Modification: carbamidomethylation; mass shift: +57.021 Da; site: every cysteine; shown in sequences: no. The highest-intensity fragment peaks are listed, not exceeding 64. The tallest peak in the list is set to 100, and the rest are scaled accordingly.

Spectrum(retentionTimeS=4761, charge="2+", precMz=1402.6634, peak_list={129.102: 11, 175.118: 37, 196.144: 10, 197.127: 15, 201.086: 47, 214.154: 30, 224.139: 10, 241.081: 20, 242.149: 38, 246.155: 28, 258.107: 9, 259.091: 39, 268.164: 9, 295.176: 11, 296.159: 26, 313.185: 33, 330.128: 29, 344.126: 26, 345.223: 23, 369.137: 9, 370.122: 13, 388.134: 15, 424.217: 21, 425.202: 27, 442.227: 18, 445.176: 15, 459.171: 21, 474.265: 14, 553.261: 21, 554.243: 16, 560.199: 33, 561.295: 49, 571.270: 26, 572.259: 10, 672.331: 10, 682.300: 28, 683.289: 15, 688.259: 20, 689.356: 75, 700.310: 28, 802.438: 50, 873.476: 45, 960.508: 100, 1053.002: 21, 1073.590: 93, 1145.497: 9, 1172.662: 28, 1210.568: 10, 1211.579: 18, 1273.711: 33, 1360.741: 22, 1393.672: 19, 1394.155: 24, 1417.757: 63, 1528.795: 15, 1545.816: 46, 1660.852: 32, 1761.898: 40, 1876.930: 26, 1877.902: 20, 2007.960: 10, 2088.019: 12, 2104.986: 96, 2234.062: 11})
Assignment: QLAEEEPMDTDQGSTVLSAIQSEVAR [high, 99%]
Molecular formula: C115H190N32O47S; Precursor neutral mass: 2803.312 Da; Residues whose order the peaks leave open: Q1-L2
Marked peaks:
ion	m/z
y1 +R	175.118
y2 +A	246.155
y3 +V	345.223
y4 +E	474.265
y5 +S	561.295
y6 +Q	689.356
y7 +I	802.438
y8 +A	873.476
y9 +S	960.508
y10 +L	1073.590
y11 +V	1172.662
y12 +T	1273.711
y13 +S	1360.741
y14 +G	1417.757
y15 +Q	1545.816
y16 +D	1660.852
y17 +T	1761.898
y18 +D	1876.930
y19 +M	2007.960
y20^2 +P	1053.002
y21 +E	2234.062
b2 +QL	242.149
b3 +A	313.185
b4 +E	442.227
b5 +E	571.270
b6 +E	700.310
y6-17	672.331
y15-17	1528.795
b2-18	224.139
b3-18	295.176
b3-17	296.159
b4-18	424.217
b4-17	425.202
b5-18	553.261
b5-17	554.243
b6-18	682.300
b6-17	683.289
a2	214.154
p-17^2	1394.155
internal AE	201.086
internal EE-18	241.081
internal EE	259.091
internal AEE	330.128
internal PMD	344.126
internal EEE-18	370.122
internal EEE	388.134
internal PMDT	445.176
internal AEEE	459.171
internal PMDTD	560.199
internal PMDTDQ	688.259

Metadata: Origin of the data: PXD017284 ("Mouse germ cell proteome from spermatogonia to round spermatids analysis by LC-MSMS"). The sample was sourced from Mus musculus. Experimental condition: material: male germ cells; fraction: fraction 1. Digestion enzyme: trypsin. The fragmentation method was HCD, and the measurements were made on Q Exactive HF.